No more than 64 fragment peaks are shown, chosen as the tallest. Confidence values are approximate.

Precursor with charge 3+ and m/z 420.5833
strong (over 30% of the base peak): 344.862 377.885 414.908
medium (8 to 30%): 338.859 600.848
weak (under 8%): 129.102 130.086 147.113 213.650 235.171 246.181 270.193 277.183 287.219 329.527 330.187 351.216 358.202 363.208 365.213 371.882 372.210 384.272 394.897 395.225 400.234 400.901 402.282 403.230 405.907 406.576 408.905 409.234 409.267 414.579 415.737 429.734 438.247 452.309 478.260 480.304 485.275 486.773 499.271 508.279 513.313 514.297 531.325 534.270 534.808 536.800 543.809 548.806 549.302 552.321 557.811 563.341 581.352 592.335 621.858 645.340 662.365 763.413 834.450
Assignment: RLRATMERVK - confident
Modified residues: none
Chemical formula: C52H98N20O14S
Calculated mass: 1258.7292 Da
Precursor mass error: -0.9 ppm
Intensity explained: 36%
From protein: Kinesin-like protein (LOC113504608, A0A7E5WR31)
Order not fixed by the main ion series: none
What each peak is:
129.102  y1-H2O
130.086  y1-NH3
147.113  y1
213.650  b3++
246.181  y2
270.193  b2
365.213  b6++
384.272  y3-H2O
402.282  y3
409.267  b3-NH3
414.579  p-H2O+++
414.908  p-NH3+++
429.734  b7++
480.304  b4-NH3
486.773  y8-H2O++
499.271  b8-NH3++
513.313  y4-H2O
514.297  y4-NH3
531.325  y4
543.809  y9-NH3++
548.806  b9-NH3++
552.321  y9++
581.352  b5-NH3
645.340  y5-NH3
662.365  y5
763.413  y6
834.450  y7

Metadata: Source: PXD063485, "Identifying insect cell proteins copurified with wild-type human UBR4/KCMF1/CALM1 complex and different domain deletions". Organism: Trichoplusia ni. Conditions of this sample: strain: High Five cells; material: purified recombinant human UBR4/KCMF1/CALM1 complex with copurified insect proteins; extract: HisTrap affinity and size-exclusion purification. The protease here was trypsin. Peptides were fragmented with HCD and the spectra were recorded on Orbitrap Exploris 480.